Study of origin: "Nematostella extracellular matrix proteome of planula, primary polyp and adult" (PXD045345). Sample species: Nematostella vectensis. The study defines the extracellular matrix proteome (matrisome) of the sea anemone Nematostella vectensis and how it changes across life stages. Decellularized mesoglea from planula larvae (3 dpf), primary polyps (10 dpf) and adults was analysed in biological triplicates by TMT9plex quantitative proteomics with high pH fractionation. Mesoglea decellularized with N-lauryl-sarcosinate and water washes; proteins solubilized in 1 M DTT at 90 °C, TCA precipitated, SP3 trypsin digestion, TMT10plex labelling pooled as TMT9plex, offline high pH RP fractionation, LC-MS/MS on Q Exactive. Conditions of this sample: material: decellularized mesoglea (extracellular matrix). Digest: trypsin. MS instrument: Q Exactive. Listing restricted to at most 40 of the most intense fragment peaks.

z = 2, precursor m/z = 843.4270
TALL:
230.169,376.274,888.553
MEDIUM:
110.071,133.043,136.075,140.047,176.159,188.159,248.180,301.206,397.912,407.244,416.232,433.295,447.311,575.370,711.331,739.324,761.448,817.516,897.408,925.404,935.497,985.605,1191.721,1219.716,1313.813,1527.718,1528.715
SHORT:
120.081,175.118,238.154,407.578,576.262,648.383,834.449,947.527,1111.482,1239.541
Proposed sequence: [TMT6plex]-ADC[Carbamidomethyl]YWWQAK[TMT6plex] (prob. 0.99)
Formula: C73[13C]8H114N16[15N]2O19S
Explained intensity: 47%
Bond coverage: 8 of 8
Protein match: Peripheral plasma membrane protein CASK (NEMVEDRAFT_v1g209174, A7SAA1)
Protein's organism: Nematostella vectensis
Neutral mass: 1684.839 Da
Annotation: 133.043 is immonium C(cam) | 136.075 is immonium Y | 230.169 is cleaved tag | 301.206 is b(1) | 376.274 is y(1) | 416.232 is b(2) | 447.311 is y(2) | 575.370 is y(3) | 576.262 is b(3) | 711.331 is a(4) | 739.324 is b(4) | 761.448 is y(4) | 897.408 is a(5) | 925.404 is b(5) | 947.527 is y(5) | 1111.482 is b(6) | 1239.541 is b(7)